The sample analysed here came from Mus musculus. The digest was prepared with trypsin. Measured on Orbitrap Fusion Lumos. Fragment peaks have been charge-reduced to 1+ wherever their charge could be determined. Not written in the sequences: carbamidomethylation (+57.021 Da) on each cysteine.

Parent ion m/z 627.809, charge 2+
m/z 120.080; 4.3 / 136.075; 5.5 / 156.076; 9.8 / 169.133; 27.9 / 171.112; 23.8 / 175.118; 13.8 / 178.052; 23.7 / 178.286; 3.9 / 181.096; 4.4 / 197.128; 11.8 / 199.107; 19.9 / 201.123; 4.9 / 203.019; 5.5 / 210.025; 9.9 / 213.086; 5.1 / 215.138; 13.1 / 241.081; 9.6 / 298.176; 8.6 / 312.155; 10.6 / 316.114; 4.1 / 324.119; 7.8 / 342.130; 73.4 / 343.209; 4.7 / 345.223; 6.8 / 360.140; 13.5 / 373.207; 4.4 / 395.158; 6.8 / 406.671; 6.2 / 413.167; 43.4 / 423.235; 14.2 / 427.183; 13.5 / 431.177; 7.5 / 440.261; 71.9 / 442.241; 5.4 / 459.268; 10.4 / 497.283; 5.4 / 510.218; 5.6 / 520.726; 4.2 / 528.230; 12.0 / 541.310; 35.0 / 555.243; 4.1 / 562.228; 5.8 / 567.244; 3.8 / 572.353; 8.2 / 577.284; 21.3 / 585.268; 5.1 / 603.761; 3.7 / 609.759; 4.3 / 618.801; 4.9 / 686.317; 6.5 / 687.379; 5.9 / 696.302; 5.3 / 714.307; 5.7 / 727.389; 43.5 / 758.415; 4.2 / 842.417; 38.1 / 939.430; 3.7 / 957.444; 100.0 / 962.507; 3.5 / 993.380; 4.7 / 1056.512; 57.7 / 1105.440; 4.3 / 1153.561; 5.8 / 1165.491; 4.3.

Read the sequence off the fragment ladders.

The precursor at m/z 627.809, charge 2+, has a neutral mass of 1253.603 Da.

y ions read from the C-terminal end; the starting point is water plus a proton (19.018):
y1 175.118: +156.100 = R
y3 343.209: +168.091 = possibly A + P (order not shown)
y4 440.261: +97.052 = P
y5 541.310: +101.049 = T
y6 727.389: +186.079 = W
y7 842.417: +115.028 = D
y8 957.444: +115.027 = D
y9 1056.512: +99.068 = V
y10 1153.561: +97.049 = P
The last y ion falls 101.05 short of MH+, which corresponds to T

In the b series, reading runs from the N-terminus and begins at a proton (1.007):
b2 199.107: +198.100 = possibly P + T (order not shown)
b3 298.176: +99.069 = V
b5 528.230: +230.054 = a mass that would fit D + D
b6 714.307: +186.077 = W

Combined: TPVDDWTP(168.091 Da)R. These steps give only the mass of each gap.

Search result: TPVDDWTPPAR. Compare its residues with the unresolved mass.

168.091 Da is PA, whose residues add up to 168.090.
Calculated mass 1253.604 Da; observed 1253.603 Da.

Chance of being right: 0.99
Marked peaks:
169.133,int(PV-CO)
171.112,a2
175.118,y1
181.096,b2-H2O
197.128,int(PV)
199.107,b2
298.176,b3
312.155,int(PVD)
343.209,y3
423.235,y4-NH3
427.183,int(PVDD)
440.261,y4
510.218,b5-H2O
528.230,b5
541.310,y5
577.284,y10^2
618.801,prec-H2O^2
686.317,a6
696.302,b6-H2O
714.307,b6
727.389,y6
842.417,y7
939.430,y8-H2O
957.444,y8
1056.512,y9
1153.561,y10